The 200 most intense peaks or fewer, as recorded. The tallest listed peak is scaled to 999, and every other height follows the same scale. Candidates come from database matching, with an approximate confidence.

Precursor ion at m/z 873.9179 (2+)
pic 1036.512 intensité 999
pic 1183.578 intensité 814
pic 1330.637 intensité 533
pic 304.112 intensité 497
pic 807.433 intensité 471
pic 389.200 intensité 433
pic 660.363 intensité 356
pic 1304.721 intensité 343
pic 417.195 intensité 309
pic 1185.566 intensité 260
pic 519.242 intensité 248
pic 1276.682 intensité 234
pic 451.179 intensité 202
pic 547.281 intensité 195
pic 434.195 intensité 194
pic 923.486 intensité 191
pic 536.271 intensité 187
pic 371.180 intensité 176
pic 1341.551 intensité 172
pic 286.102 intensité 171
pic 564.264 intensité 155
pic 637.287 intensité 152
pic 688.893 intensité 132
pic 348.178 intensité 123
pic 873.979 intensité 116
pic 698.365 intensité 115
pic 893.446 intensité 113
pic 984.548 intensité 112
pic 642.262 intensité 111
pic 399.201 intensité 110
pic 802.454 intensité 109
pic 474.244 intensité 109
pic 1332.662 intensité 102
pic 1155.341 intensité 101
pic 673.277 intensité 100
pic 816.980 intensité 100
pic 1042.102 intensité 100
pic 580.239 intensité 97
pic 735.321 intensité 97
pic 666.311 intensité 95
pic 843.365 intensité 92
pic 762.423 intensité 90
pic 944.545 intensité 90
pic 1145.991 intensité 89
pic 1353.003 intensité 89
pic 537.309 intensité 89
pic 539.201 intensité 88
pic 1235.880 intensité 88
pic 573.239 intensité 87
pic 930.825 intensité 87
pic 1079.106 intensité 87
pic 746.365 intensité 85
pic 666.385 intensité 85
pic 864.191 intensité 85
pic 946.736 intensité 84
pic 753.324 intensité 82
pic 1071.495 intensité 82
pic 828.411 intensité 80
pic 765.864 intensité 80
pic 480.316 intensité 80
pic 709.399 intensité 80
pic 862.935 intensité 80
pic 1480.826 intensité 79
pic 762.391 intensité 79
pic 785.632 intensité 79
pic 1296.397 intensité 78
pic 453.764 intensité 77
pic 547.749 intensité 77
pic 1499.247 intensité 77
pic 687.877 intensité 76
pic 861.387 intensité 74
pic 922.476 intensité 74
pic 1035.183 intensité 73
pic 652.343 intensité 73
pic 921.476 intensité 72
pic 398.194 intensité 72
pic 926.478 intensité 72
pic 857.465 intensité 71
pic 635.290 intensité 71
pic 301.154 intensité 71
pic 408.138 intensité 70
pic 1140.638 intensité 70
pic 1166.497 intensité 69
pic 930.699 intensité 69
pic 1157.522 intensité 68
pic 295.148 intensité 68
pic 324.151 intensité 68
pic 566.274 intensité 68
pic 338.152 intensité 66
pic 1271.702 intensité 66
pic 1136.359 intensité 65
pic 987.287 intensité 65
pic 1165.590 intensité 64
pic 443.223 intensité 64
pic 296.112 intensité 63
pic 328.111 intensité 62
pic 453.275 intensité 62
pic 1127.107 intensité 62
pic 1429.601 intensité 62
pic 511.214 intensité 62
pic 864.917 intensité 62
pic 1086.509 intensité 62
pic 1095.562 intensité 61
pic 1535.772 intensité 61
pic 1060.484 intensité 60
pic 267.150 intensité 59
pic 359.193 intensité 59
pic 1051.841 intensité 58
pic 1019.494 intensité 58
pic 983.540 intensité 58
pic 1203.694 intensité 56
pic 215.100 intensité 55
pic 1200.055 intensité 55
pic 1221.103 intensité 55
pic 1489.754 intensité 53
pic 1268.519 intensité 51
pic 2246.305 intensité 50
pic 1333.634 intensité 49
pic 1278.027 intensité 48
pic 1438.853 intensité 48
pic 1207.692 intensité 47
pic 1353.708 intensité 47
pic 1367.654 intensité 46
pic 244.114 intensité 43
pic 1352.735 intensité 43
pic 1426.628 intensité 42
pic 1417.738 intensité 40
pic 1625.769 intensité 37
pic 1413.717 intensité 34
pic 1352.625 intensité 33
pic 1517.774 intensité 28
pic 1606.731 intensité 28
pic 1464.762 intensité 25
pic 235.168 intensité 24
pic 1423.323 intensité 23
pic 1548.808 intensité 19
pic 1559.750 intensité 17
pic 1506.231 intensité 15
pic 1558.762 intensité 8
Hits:
- TSDIFFDNFIISGDR [99%]
PTMs: none; Formula: C79H115N19O26; Calculated mass: 1745.8261 Da; Mass error: -2.8 ppm; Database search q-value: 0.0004; Taxon: Mus musculus; Observed mass: 1745.821 Da; Specificity: one end was not made by the enzyme
Matched peaks: 1036.51: y9; 1183.58: y10; 1330.64: y11; 304.11: b3; 807.43: y7; 389.20: a4; 660.36: y6; 417.20: b4; 547.28: y5; 434.20: y4; 536.27: a5; 286.10: b3-H2O; 564.26: b5; 922.48: y8 isotope; 921.48: y8; 864.92: prec-H2O^2+; 1558.76: y13

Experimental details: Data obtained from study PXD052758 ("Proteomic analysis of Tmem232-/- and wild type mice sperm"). Organism(s): Mus musculus. Sample details: material: sperm from caudal epididymis; time: 8 weeks old; multiplexed genotypes: Tmem232 knockout and wild type. The digesting enzyme was trypsin. Data were collected on timsTOF Pro. The peak lists were processed by MaxQuant, which moves fragments of known charge to their 1+ m/z.